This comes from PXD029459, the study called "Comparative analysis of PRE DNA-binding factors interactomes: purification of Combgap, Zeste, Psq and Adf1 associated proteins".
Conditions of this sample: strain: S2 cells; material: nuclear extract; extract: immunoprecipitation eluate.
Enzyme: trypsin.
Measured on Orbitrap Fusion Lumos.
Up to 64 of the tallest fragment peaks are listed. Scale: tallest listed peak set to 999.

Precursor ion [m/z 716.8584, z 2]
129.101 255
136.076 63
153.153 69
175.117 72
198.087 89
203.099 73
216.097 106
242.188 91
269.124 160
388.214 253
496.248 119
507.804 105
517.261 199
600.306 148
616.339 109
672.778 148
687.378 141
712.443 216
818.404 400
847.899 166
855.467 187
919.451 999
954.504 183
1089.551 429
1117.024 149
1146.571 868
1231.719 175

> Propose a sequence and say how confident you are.
GASAGGLTMAVEGPSK, 0.99

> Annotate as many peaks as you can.
mz,ion
388.21,y4
517.26,y5
616.34,y6
687.38,y7
818.40,y8
919.45,y9
1089.55,y11
1146.57,y12
216.10,b3
129.10,y1-H2O
600.31,y13-H2O++
198.09,b3-H2O
269.12,b4-H2O
496.25,b7-H2O

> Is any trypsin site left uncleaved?
Zero missed sites.